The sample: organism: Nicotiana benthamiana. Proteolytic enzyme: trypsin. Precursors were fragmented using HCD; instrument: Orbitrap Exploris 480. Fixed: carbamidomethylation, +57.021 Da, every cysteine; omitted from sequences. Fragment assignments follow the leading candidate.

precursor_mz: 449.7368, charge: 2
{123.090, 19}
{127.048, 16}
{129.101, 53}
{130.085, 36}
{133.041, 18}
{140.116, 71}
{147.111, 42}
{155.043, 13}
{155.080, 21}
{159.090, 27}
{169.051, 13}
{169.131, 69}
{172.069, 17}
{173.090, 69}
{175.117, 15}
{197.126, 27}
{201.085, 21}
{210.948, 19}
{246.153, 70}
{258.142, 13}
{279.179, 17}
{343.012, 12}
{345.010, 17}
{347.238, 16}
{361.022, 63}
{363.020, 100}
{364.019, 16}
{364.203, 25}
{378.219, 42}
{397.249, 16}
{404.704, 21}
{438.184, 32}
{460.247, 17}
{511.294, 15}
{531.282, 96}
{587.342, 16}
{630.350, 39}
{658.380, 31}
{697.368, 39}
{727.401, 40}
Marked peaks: b2-NH3 155.043, b2 172.069, y1 175.117, y2 246.153, y7^2 364.203, y4 460.247, y5 531.282, y6 630.350, y7 727.401
Hits:
1. GNPVAVDAR | strong
Chemical formula: C37H63N13O13
Calculated mass: 897.4668 Da
Share of listed intensity explained: 25%
Bond coverage: 6 of 8
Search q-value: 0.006
Order not fixed by the main ion series: G1-N2, V6-D7